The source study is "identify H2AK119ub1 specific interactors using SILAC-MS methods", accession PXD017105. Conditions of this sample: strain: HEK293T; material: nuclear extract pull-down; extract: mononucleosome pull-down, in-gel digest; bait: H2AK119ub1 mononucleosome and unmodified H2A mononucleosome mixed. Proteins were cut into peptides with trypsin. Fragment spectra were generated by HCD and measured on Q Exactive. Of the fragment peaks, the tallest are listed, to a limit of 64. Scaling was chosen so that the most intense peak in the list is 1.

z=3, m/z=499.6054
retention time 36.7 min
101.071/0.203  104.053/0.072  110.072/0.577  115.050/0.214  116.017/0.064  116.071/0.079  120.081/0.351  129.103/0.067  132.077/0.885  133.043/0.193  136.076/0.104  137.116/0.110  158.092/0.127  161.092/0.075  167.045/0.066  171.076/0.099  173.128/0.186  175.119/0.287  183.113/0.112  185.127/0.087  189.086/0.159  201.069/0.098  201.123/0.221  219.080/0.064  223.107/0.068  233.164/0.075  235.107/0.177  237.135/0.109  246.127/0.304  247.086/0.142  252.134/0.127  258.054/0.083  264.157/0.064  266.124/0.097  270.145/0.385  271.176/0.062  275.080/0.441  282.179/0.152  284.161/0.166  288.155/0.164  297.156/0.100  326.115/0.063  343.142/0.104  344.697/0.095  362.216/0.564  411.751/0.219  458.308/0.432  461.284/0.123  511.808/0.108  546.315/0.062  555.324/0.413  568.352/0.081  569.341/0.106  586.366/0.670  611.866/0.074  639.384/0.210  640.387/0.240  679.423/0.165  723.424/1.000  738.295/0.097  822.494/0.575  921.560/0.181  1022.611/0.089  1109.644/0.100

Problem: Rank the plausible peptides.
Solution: NC[+57.0215]ISTVVHQGLIR, 0.99

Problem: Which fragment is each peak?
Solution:
723.424  y6
586.366  y5
110.072  immonium H
822.494  y7
362.216  y6++
275.080  b2
458.308  y4
555.324  y10++
270.145  internal STV-H2O
175.119  y1
201.123  internal IS
411.751  y7++
101.071  immonium Q
133.043  immonium C(cam)
173.128  internal IS-CO
921.560  y8
288.155  internal STV
189.086  internal ST
247.086  a2
158.092  y1-NH3
461.284  y8++
183.113  internal IS-H2O
237.135  internal VH
511.808  y9++
569.341  y5-NH3
1109.644  y10
171.076  internal ST-H2O
266.124  internal HQ
1022.611  y9
258.054  b2-NH3
161.092  internal ST-CO
611.866  y11++
271.176  y2-NH3
546.315  y10-H2O++

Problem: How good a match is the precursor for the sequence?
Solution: From the calculated m/z, 499.6049, an error of +1.0 ppm follows.

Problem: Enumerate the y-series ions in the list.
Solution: y1, y4, y5, y6, y7, y8, y9, y10 and y11.

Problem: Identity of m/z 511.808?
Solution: At m/z 511.808 the ion is y9++, which denotes the last 9 residues (TVVHQGLIR), charge 2+.

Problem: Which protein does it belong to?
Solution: DNA-dependent protein kinase catalytic subunit (PRKDC, P78527), residues 477 to 489.